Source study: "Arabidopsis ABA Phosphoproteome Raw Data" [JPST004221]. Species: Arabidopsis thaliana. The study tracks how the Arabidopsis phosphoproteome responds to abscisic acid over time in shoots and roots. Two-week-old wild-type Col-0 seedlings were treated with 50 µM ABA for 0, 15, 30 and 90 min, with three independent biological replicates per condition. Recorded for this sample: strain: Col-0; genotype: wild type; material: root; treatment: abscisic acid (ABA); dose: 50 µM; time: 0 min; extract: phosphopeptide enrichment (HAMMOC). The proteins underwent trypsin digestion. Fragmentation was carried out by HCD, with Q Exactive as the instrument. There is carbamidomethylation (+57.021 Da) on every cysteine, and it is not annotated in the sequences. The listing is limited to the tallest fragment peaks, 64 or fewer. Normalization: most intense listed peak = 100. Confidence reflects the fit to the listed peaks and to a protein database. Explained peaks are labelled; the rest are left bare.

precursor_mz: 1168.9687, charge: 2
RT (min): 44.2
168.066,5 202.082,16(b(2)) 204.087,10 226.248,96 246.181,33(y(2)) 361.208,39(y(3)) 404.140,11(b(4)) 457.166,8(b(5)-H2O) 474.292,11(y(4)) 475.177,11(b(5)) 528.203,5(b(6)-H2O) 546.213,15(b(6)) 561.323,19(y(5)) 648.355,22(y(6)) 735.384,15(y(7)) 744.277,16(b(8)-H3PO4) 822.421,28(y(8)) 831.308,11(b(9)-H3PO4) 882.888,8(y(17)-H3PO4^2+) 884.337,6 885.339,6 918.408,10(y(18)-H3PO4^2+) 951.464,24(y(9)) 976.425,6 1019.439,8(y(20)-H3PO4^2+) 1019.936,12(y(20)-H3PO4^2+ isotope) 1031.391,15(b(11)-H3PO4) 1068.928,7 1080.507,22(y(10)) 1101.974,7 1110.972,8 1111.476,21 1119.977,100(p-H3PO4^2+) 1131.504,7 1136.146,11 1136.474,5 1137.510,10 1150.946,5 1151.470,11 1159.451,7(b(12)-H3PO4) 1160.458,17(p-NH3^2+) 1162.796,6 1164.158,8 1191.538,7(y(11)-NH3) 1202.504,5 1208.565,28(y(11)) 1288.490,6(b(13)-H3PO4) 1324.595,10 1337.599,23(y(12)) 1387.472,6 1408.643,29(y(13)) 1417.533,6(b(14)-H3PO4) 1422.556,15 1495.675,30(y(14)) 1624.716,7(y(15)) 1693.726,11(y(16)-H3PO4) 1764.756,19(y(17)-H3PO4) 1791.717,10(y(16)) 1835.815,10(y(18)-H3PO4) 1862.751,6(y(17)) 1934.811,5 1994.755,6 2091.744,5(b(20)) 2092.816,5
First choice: SNSDAAS(ph)ESAEQEESSSSIDVK [0.99]
Modifications: phosphorylation on S7
Formula: C87H142N25O48P
Calculated monoisotopic mass: 2335.9177 Da
Precursor mass error: +2.2 ppm
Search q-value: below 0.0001
Precursor neutral mass: 2335.923 Da